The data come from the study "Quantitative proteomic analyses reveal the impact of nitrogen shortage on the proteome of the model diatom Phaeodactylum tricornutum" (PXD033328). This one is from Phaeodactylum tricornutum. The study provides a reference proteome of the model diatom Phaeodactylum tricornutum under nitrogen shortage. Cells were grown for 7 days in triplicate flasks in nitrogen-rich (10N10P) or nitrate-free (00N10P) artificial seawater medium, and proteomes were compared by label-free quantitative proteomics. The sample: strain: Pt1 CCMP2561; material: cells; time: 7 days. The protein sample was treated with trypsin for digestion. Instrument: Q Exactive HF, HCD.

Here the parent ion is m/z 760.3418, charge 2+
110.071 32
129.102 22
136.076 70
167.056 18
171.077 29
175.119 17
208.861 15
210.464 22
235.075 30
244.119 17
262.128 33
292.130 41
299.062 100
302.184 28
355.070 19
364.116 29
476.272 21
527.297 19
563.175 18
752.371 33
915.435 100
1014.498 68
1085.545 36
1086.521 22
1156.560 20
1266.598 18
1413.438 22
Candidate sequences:
1. M(+15.99)SEAAVYFGANTSR (confidence 0.90)
Modified residues: oxidation on M1
Calculated mass: 1518.6773 Da
Mass error: -5.4 ppm
Matched intensity: 48%
Cleavages seen: 7 of 13
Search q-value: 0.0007
Neutral mass: 1518.669 Da
Explained peaks: 175.119 [y1]; 752.371 [y7]; 915.435 [y8]; 1014.498 [y9]; 1085.545 [y10]; 1156.560 [y11]; 235.075 [b2]; 364.116 [b3]; 171.077 [b2-CH4SO]; 136.076 [Y immonium]